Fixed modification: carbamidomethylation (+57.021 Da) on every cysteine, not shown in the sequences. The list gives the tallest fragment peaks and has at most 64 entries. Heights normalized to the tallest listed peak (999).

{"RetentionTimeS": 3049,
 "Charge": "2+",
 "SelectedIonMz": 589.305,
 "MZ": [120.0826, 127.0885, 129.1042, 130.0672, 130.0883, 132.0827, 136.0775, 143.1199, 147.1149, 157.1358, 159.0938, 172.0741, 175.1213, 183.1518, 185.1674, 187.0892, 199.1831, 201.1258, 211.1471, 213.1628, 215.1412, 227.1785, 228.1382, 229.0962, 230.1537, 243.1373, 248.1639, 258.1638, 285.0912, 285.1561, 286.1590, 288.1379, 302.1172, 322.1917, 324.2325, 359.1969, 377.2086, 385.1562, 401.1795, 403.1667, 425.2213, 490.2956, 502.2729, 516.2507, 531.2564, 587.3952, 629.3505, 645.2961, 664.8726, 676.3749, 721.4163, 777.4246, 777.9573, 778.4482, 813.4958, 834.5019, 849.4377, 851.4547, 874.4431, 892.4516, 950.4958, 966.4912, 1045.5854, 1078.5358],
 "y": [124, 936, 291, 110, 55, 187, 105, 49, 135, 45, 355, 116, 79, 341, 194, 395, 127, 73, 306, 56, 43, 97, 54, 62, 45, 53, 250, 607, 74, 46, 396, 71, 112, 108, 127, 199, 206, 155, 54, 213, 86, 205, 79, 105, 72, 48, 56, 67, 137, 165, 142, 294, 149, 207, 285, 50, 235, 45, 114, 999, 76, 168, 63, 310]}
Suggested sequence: VWDTWIETK [very high, 99%]
Mods: none
Explained intensity: 46%
Cleavages seen: 8 of 8
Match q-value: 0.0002
Source protein: Multifunctional fusion protein (rph, A0AAW9JSX9)
Protein positions: 443-451
Protein's organism: Carnobacterium maltaromaticum
Precursor neutral mass: 1176.595 Da
Order taken from the database: none
Matched peaks: 892.4516 -> y7, 258.1638 -> a2, 286.1590 -> b2, 159.0938 -> Imm-W, 1078.5358 -> y8, 777.4246 -> y6, 129.1042 -> y1-H2O, 248.1639 -> y2, 403.1667 -> int. WDT, 377.2086 -> y3, 490.2956 -> y4, 359.1969 -> y3-H2O, 676.3749 -> y5, 385.1562 -> int. WDT-H2O, 147.1149 -> y1, 874.4431 -> y7-H2O, 516.2507 -> int. DTWI, 531.2564 -> y8-NH3 2+, 130.0883 -> y1-NH3, 230.1537 -> y2-H2O

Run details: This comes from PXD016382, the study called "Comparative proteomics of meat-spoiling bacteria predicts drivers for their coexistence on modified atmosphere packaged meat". Experimental condition: material: bacterial cells; medium: meat simulation medium; time: exponential growth phase. Protease used: trypsin. Instrument: Q Exactive HF-X (fragmentation by HCD).